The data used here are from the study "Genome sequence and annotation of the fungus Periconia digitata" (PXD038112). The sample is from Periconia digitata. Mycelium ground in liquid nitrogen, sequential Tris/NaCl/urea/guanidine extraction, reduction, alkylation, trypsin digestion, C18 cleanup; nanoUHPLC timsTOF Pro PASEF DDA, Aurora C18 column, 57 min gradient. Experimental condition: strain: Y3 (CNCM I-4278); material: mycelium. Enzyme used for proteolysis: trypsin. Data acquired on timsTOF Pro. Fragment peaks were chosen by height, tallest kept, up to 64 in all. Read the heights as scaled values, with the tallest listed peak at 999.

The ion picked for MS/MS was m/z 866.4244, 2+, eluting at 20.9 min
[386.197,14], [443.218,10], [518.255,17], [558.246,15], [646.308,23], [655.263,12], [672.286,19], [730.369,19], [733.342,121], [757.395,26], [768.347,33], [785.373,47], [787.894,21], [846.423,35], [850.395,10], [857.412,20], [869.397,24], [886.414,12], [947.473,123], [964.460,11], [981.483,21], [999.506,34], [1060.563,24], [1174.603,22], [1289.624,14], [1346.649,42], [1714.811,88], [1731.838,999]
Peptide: TGNLGDNITISQQADGK
Certainty: 0.99
Calculated mass: 1730.8435 Da
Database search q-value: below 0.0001
Source protein: Ribosomal protein L22e (PDIGIT_LOCUS2959, A0A9W4XFG2)
Position in protein: 51-67
Measured neutral mass: 1730.834 Da
Interpreted peaks: 386.197: b4 | 443.218: b5 | 518.255: y5 | 558.246: b6 | 646.308: y6 | 655.263: b7-NH3 | 672.286: b7 | 730.369: y14^2 | 733.342: y7 | 768.347: b8-NH3 | 785.373: b8 | 846.423: y8 | 857.412: parent-H2O^2 | 869.397: b9-NH3 | 886.414: b9 | 947.473: y9 | 981.483: b10-H2O | 999.506: b10 | 1060.563: y10 | 1174.603: y11 | 1289.624: y12 | 1346.649: y13 | 1731.838: parent